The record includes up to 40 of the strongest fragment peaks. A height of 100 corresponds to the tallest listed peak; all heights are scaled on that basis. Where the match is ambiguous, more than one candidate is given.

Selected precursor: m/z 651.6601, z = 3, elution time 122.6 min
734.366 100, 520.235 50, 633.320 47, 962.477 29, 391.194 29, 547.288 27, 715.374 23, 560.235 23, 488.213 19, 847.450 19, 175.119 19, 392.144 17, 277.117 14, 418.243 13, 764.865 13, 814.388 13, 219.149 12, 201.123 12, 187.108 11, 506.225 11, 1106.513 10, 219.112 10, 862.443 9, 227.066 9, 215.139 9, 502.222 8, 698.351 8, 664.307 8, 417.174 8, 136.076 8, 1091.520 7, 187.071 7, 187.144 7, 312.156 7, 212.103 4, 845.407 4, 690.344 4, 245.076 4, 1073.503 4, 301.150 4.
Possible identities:
  [Carbamyl]-FVKEPAFEDITLESER, probability 0.99
Calculated mass: 1951.9527 Da; Explained intensity: 78%; Backbone bonds with an ion: 11 of 15; Species: Homo sapiens; Residues the ladder does not order: F1-K3, P5-A6, S14-E15
Peaks accounted for: 175.119: y1, 187.144: IT-CO internal, 215.139: IT internal, 219.112: AF internal, 227.066: ED-H2O internal, 245.076: ED internal, 277.117: FE internal, 391.194: y3, 392.144: FED internal, 418.243: b3, 502.222: y4-H2O, 520.235: y4, 547.288: b4, 560.235: PAFED internal, 633.320: y5, 698.351: b6-NH3, 715.374: b6, 734.366: y6, 847.450: y7, 862.443: b7, 962.477: y8, 1073.503: y9-H2O, 1091.520: y9, 1106.513: b9

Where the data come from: The sample was sourced from Homo sapiens. Sample conditions: strain: LoVo. Digested with trypsin. The method of fragmentation was HCD.